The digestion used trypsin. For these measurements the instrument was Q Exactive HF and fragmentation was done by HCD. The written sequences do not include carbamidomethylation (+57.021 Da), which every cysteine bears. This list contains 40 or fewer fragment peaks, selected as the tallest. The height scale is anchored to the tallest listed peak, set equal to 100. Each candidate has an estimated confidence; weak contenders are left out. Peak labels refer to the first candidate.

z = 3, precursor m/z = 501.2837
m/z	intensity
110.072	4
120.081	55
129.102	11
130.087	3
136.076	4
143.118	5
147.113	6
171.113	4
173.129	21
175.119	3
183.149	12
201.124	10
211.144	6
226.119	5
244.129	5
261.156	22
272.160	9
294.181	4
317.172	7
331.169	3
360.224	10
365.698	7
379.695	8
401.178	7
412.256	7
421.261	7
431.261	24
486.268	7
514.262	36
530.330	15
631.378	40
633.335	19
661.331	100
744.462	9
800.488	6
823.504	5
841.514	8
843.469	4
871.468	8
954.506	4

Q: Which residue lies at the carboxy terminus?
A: Lysine (K).

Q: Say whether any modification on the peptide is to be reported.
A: No, nothing to report.

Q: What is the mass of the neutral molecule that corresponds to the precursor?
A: 1500.829 Da, found by subtracting 1.00728 from the m/z and multiplying the difference by 3.

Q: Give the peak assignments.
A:
mz,ion
147.113,y1
261.156,y2
360.224,y3
431.261,y4
530.330,y5
631.378,y6
744.462,y7
841.514,y8
421.261,y8++
401.178,b3
514.262,b4
661.331,b5
331.169,b5++
379.695,b6++
871.468,b7
129.102,y1-H2O
130.087,y1-NH3
244.129,y2-NH3
823.504,y8-H2O
412.256,y8-H2O++
954.506,b8-H2O
486.268,a4
633.335,a5
843.469,a7
143.118,VA-CO internal
171.113,VA internal
173.129,TV-CO internal
183.149,PL-CO internal
201.124,TV internal
211.144,PL internal
272.160,TVA internal
120.081,imm(F)

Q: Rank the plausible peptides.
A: {"DRELFPLTVAVNK": 0.99}

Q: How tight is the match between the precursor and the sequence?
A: Calculation gives m/z 501.2840, hence an error of -0.5 ppm.